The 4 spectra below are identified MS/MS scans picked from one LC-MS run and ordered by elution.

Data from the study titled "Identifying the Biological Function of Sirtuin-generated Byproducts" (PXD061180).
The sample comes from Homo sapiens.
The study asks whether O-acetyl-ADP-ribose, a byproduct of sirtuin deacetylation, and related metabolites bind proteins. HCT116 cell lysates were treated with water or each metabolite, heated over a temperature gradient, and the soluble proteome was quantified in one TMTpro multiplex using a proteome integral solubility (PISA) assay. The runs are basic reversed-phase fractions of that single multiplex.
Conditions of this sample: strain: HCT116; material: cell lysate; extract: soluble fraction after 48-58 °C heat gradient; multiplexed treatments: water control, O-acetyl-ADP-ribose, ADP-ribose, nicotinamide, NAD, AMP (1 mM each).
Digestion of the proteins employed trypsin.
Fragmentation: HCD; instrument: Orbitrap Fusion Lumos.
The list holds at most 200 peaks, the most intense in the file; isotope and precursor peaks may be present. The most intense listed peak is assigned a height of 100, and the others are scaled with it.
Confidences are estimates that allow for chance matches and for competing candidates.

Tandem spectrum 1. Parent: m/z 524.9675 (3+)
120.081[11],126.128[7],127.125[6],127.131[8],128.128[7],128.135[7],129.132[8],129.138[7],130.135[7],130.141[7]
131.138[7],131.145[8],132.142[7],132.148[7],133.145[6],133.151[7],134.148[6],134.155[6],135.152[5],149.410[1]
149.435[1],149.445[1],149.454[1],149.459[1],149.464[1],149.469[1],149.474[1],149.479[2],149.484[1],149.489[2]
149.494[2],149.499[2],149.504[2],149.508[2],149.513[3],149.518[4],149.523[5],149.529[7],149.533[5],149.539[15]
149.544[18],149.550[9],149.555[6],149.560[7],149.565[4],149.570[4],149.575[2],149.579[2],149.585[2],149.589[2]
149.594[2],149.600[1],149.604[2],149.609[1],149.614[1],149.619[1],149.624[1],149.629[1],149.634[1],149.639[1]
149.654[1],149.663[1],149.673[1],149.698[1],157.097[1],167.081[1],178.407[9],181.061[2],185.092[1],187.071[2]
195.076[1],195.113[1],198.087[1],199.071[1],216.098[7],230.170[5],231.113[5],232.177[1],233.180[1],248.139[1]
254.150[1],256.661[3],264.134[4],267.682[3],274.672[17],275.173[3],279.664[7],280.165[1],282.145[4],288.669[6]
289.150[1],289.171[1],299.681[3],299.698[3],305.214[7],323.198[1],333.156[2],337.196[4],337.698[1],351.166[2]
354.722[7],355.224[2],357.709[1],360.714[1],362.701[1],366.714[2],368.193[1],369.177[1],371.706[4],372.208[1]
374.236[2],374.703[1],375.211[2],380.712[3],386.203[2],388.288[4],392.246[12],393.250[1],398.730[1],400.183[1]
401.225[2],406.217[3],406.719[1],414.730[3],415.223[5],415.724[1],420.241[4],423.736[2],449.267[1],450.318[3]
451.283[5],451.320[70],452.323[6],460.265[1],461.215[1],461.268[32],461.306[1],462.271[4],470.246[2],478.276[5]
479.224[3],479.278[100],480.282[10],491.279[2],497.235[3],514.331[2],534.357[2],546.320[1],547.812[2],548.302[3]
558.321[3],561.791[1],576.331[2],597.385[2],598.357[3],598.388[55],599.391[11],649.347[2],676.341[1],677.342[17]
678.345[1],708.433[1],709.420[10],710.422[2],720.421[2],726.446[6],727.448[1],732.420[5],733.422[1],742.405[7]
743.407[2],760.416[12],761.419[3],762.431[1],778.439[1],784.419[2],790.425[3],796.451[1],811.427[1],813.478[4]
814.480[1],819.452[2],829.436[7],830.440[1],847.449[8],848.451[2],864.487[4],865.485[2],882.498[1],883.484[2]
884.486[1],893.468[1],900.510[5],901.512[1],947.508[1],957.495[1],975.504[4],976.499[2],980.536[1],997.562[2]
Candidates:
  [+304.2071]-SSPPSSQFK[+304.2071] - 99%
Mods: a TMTpro tag on the N-terminus and a TMTpro tag on K9 | Calculated mass: 1571.8805 Da | Cleavages seen: 8 of 8
Fragment matches: 479.278: b2, 451.320: y1, 598.388: y2, 461.268: b2-H2O, 760.416: b5, 392.246: b1, 120.081: immonium F, 599.391: y2 isotope, 480.282: b2 isotope, 709.420: y3-NH3, 847.449: b6, 129.132: reporter ion, 131.145: reporter ion, 127.131: reporter ion, 130.141: reporter ion, 742.405: b5-H2O, 129.138: reporter ion, 128.135: reporter ion, 132.148: reporter ion, 126.128: reporter ion, 131.138: reporter ion, 829.436: b6-H2O, 128.128: reporter ion, 132.142: reporter ion, 133.151: reporter ion, 130.135: reporter ion, 216.098: int. SQ, 305.214: cleaved tag, 726.446: y3, 452.323: y1 isotope, 127.125: reporter ion, 134.148: reporter ion, 133.145: reporter ion, 134.155: reporter ion, 451.283: a2, 135.152: reporter ion, 900.510: y5, 732.420: a5, 813.478: y4, 975.504: b7, 264.134: int. SPP-H2O, 282.145: int. SPP, 462.271: b2-H2O isotope, 299.698: y2++, 761.419: b5 isotope, 558.321: b3-H2O, 497.235: int. PPSSQ, 576.331: b3, 710.422: y3-NH3 isotope, 997.562: y6, 883.484: y5-NH3, 848.451: b6 isotope, 819.452: a6, 547.812: y7++, 976.499: b7 isotope, 743.407: b5-H2O isotope, 727.448: y3 isotope, 830.440: b6-H2O isotope, 157.097: int. SP-CO, 814.480: y4 isotope, 901.512: y5 isotope, 957.495: b7-H2O, 198.087: int. SQ-H2O, 185.092: int. SP, 980.536: y6-NH3, 796.451: y4-NH3, 400.183: int. PSSQ, 398.730: y4-NH3++, 393.250: b1 isotope, 369.177: int. SPPS, 195.113: int. PP, 708.433: y3-H2O, 947.508: a7, 882.498: y5-H2O, 884.486: y5-NH3 isotope, 167.081: int. SP-H2O, 733.422: a5 isotope

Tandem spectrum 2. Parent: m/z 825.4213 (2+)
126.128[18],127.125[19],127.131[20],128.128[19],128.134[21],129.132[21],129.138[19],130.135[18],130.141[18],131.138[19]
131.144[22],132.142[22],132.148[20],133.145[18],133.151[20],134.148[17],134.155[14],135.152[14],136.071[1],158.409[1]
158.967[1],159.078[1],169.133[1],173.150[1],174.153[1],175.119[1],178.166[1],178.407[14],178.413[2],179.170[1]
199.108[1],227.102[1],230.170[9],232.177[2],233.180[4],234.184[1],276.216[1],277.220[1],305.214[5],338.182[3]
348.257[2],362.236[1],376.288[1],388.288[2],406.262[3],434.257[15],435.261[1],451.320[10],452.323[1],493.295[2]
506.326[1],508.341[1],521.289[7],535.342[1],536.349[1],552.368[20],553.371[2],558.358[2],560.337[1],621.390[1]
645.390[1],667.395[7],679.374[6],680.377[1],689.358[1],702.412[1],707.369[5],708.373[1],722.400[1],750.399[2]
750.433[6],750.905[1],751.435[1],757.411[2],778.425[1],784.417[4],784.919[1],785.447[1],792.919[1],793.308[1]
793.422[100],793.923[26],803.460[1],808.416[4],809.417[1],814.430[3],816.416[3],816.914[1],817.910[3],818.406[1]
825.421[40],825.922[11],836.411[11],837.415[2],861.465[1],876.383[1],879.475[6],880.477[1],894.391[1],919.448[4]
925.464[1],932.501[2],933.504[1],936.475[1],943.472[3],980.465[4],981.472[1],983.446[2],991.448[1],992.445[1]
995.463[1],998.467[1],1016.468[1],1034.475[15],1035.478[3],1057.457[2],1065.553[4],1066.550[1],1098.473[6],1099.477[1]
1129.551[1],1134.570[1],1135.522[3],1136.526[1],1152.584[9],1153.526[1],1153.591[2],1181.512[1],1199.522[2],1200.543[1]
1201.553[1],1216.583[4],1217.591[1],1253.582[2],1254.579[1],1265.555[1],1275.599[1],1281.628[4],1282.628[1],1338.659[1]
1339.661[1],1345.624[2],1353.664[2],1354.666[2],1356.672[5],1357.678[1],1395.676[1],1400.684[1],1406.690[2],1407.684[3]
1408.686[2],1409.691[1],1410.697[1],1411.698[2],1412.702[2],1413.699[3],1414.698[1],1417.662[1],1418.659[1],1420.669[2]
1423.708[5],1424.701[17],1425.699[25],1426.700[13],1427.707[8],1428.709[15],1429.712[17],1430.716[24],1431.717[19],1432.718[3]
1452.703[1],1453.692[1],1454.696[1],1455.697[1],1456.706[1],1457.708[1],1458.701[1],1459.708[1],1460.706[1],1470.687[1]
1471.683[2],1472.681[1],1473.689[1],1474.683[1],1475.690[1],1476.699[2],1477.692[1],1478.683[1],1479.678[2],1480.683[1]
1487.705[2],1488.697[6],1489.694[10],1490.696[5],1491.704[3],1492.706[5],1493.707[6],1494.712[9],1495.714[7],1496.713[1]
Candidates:
  [+304.2071]-ESWEM[+15.9949]DTK[+304.2071] - 99%
Mods: a TMTpro tag on the N-terminus, oxidation on M5 and a TMTpro tag on K8 | Calculated mass: 1648.8264 Da | Cleavages seen: 7 of 7
Fragment matches: 793.422: p-CH4SO++, 825.421: p++, 793.923: p-CH4SO++ isotope, 132.142: reporter ion, 131.144: reporter ion, 128.134: reporter ion, 129.132: reporter ion, 133.151: reporter ion, 132.148: reporter ion, 127.131: reporter ion, 552.368: y2, 129.138: reporter ion, 128.128: reporter ion, 131.138: reporter ion, 127.125: reporter ion, 130.135: reporter ion, 130.141: reporter ion, 126.128: reporter ion, 133.145: reporter ion, 134.148: reporter ion, 434.257: b1, 1034.475: b6-CH4SO, 134.155: reporter ion, 135.152: reporter ion, 836.411: b4, 825.922: p++ isotope, 451.320: y1, 1152.584: y7-CH4SO, 521.289: b2, 667.395: y3, 879.475: y5-CH4SO, 1098.473: b6, 679.374: a3, 750.433: y4-CH4SO, 707.369: b3, 305.214: cleaved tag, 808.416: a4, 1065.553: y6-CH4SO, 919.448: b5-CH4SO, 1216.583: y7, 1035.478: b6-CH4SO isotope, 1135.522: b7-CH4SO, 406.262: a1, 816.416: p-H2O++, 814.430: y4, 943.472: y5, 1199.522: b7, 837.415: b4 isotope, 493.295: a2, 983.446: b5, 1153.591: y7-CH4SO isotope, 553.371: y2 isotope, 1129.551: y6, 535.342: y2-NH3, 1099.477: b6 isotope, 689.358: b3-H2O, 751.435: y4-CH4SO isotope, 680.377: a3 isotope, 880.477: y5-CH4SO isotope, 1066.550: y6-CH4SO isotope, 435.261: b1 isotope, 708.373: b3 isotope, 816.914: p-H2O++ isotope, 809.417: a4 isotope, 1136.526: b7-CH4SO isotope, 1217.591: y7 isotope, 1181.512: b7-H2O, 536.349: y2-NH3 isotope, 452.323: y1 isotope, 925.464: y5-H2O

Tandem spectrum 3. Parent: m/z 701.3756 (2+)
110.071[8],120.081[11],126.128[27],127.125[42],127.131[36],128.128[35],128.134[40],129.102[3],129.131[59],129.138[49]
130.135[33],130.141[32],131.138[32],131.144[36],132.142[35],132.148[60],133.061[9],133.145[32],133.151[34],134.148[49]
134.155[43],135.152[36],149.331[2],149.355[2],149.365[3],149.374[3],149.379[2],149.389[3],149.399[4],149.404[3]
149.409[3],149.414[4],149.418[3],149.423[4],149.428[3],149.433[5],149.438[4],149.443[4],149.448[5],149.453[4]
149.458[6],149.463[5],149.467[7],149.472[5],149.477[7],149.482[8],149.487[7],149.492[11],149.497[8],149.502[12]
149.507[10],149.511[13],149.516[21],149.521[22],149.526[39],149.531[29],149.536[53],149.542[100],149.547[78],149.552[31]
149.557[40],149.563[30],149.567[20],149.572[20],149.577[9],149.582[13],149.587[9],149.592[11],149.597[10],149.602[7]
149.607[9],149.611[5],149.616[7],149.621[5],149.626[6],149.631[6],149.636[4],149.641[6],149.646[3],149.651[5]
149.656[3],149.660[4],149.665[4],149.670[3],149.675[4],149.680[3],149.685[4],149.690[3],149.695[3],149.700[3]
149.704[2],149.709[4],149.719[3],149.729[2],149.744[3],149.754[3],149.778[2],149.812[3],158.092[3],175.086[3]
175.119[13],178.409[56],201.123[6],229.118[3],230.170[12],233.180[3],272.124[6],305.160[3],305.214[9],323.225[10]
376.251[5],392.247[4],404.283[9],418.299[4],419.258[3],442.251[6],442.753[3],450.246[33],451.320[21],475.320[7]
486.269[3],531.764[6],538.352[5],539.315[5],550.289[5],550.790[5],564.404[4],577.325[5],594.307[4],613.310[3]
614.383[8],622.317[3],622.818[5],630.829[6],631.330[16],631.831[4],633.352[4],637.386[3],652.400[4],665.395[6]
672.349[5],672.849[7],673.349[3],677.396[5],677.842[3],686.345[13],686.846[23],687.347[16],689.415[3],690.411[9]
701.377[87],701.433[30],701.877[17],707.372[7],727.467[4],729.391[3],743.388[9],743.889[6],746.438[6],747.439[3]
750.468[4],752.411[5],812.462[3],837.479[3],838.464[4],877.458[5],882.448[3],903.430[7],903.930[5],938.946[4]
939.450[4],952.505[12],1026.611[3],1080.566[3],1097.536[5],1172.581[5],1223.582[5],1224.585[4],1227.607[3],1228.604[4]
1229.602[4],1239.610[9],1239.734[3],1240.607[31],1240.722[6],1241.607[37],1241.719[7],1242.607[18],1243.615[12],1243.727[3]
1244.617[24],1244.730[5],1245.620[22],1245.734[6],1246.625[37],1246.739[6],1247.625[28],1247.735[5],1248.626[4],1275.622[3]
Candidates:
  [+304.2071]-SQGLFDQFR - 90%
Mods: a TMTpro tag on the N-terminus | Calculated mass: 1400.7373 Da | Cleavages seen: 8 of 8
Fragment matches: 701.377: p++, 132.148: reporter ion, 129.131: reporter ion, 134.148: reporter ion, 129.138: reporter ion, 134.155: reporter ion, 127.125: reporter ion, 128.134: reporter ion, 131.144: reporter ion, 135.152: reporter ion, 127.131: reporter ion, 132.142: reporter ion, 128.128: reporter ion, 133.151: reporter ion, 130.135: reporter ion, 450.246: y3, 130.141: reporter ion, 131.138: reporter ion, 133.145: reporter ion, 126.128: reporter ion, 701.877: p++ isotope, 175.119: y1, 952.505: b6, 120.081: immonium F, 690.411: b4, 305.214: cleaved tag, 577.325: b3, 392.247: b1, 1080.566: b7, 882.448: y7, 158.092: y1-NH3, 837.479: b5, 305.160: y2-NH3

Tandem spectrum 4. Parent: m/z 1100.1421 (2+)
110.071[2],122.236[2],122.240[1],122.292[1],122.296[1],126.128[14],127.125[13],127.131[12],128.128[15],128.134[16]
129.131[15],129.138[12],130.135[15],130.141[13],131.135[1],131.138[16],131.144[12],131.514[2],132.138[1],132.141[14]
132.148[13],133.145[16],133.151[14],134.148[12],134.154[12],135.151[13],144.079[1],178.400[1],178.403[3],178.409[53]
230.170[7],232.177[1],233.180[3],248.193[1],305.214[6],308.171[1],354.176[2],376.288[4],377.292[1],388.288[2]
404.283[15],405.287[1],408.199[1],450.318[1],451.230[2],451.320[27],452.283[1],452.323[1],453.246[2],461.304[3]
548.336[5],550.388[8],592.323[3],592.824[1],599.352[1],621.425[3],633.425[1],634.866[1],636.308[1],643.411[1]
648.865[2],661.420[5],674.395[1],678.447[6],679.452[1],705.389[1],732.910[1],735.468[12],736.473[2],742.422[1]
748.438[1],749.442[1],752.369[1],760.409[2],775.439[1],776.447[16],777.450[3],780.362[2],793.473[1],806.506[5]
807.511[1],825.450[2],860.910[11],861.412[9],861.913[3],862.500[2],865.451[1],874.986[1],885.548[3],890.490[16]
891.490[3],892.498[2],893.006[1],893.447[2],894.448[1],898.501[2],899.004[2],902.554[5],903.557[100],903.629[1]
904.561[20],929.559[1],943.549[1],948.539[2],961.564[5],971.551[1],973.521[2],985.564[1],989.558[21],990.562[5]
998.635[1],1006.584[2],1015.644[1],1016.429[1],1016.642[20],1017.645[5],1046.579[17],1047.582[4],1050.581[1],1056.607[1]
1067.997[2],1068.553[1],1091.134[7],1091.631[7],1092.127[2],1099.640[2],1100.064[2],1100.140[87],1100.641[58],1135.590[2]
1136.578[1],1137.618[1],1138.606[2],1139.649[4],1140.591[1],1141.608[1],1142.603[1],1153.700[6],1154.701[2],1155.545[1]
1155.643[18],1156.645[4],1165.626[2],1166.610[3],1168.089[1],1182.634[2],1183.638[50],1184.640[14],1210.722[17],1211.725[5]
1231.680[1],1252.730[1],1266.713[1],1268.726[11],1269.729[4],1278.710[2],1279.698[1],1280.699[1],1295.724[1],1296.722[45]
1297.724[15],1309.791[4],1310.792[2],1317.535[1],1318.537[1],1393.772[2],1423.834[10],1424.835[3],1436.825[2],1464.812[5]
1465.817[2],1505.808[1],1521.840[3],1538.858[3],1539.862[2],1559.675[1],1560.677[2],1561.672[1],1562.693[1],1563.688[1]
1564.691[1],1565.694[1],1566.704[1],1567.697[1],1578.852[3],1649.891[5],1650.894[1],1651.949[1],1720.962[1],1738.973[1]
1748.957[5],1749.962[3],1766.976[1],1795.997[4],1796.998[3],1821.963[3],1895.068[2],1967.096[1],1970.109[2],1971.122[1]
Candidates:
  [+304.2071]-VGSLDNVGHLPAGGAVK[+304.2071] - 99%
Mods: a TMTpro tag on the N-terminus and a TMTpro tag on K17 | Calculated mass: 2198.2668 Da | Cleavages seen: 16 of 16
Fragment matches: 903.557: y7, 1100.140: p++, 1100.641: p++ isotope, 1183.638: b9, 1296.722: b10, 451.320: y1, 989.558: b7, 1016.642: y8, 904.561: y7 isotope, 1155.643: a9, 1046.579: b8, 1210.722: y10, 133.145: reporter ion, 776.447: b5, 890.490: b6, 131.138: reporter ion, 128.134: reporter ion, 1297.724: b10 isotope, 128.128: reporter ion, 130.135: reporter ion, 404.283: b1, 129.131: reporter ion, 1184.640: b9 isotope, 133.151: reporter ion, 132.141: reporter ion, 126.128: reporter ion, 127.125: reporter ion, 132.148: reporter ion, 135.151: reporter ion, 130.141: reporter ion, 127.131: reporter ion, 131.144: reporter ion, 735.468: y5, 134.154: reporter ion, 129.138: reporter ion, 134.148: reporter ion, 1268.726: a10, 1423.834: y12, 550.388: y2, 1091.631: p-H2O++ isotope, 1091.134: p-H2O++, 1153.700: y9, 678.447: y4, 305.214: cleaved tag, 1748.957: b16, 990.562: b7 isotope, 961.564: a7, 1017.645: y8 isotope, 1464.812: b12, 661.420: b4, 1211.725: y10 isotope, 548.336: b3, 806.506: y6, 1649.891: b15, 1156.645: a9 isotope, 1795.997: y16, 1309.791: y11, 376.288: a1, 1047.582: b8 isotope, 1269.729: a10 isotope, 621.425: y3, 1424.835: y12 isotope, 592.323: b9++, 461.304: b2, 1538.858: y13, 1796.998: y16 isotope, 1166.610: b9-NH3, 1749.962: b16 isotope, 1521.840: b13, 777.450: b5 isotope, 891.490: b6 isotope, 1578.852: b14, 1278.710: b10-H2O, 1165.626: b9-H2O, 892.498: b6 2nd isotope, 1092.127: p-H2O++ 2nd isotope, 899.004: y16++ isotope, 354.176: int. PAGGA, 453.246: int. PAGGAV, 736.473: y5 isotope, 862.500: a6, 825.450: b15++, 1393.772: b11, 648.865: b10++, 898.501: y16++, 1436.825: a12, 1154.701: y9 isotope, 110.071: immonium H, 1465.817: b12 isotope, 1539.862: y13 isotope, 1310.792: y11 isotope, 1650.894: b15 isotope, 408.199: int. NVGH, 308.171: int. GHL, 452.323: y1 isotope, 874.986: b16++, 679.452: y4 isotope, 633.425: a4, 132.138: reporter ion, 131.135: reporter ion, 1720.962: y15-H2O, 592.824: b9++ isotope, 807.511: y6 isotope, 405.287: b1 isotope, 1651.949: y14, 732.910: b12++, 1738.973: y15, 643.411: b4-H2O, 971.551: b7-H2O, 377.292: a1 isotope